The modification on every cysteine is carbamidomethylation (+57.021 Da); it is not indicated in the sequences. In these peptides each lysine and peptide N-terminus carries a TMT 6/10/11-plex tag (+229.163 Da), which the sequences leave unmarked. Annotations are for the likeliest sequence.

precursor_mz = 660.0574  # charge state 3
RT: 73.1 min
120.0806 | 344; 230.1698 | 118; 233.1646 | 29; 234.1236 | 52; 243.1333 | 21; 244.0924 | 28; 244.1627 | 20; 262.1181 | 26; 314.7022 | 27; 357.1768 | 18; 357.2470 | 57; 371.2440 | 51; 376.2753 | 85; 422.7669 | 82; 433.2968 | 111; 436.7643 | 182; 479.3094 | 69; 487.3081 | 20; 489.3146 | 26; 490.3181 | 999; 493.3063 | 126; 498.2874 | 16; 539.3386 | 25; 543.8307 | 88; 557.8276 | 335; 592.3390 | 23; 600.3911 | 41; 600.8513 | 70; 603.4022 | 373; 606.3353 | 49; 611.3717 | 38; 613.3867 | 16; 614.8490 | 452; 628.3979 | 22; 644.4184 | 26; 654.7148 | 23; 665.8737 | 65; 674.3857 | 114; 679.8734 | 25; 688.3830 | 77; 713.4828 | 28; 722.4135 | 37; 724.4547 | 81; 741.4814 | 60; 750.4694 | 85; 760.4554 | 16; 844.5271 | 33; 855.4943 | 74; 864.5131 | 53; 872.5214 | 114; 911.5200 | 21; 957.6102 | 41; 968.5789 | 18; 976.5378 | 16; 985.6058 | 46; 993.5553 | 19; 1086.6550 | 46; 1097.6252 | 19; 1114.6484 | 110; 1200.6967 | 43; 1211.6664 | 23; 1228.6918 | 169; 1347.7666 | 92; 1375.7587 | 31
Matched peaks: y1 (376.2753), y2 (433.2968), y3 (490.3181), y4 (603.4022), y5 (750.4694), y6 (864.5131), y7 (993.5553), b3 (628.3979), b3^2 (314.7022), b4 (741.4814), b4^2 (371.2440), b5 (872.5214), b5^2 (436.7643), b6 (985.6058), b6^2 (493.3063), b7 (1114.6484), b7^2 (557.8276), b8 (1228.6918), b8^2 (614.8490), b9 (1375.7587), b9^2 (688.3830), y7-NH3 (976.5378), b2-NH3 (498.2874), b3-NH3 (611.3717), b4-NH3 (724.4547), b5-NH3 (855.4943), b6-NH3 (968.5789), b7-NH3 (1097.6252), b8-NH3 (1211.6664), b8-NH3^2 (606.3353), b9-NH3^2 (679.8734), a4 (713.4828), a5 (844.5271), a6 (957.6102), a7 (1086.6550), a8 (1200.6967), a9 (1347.7666), NF-CO internal (234.1236), EL internal (243.1333), EN internal (244.0924), NF internal (262.1181), LEN internal (357.1768), imm. F (120.0806), cleaved tag (230.1698)
What it could be: {"RELLMLENFIGGK": "high"}
Modifications: only the fixed ones
Explained intensity: 85%
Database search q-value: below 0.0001
Protein match: 2-aminomuconic semialdehyde dehydrogenase (Aldh8a1, Q8BH00)
Protein positions: 5-17
Organism: Mus musculus
Order not shown by the fragments: R1-L3

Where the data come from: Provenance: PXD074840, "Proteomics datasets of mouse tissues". The sample material stems from Mus musculus. The sample: strain: C57BL/6N; sex: male and female mixed in TMT set. Proteins were proteolysed with trypsin. Fragmentation: HCD; instrument: Orbitrap Exploris 240.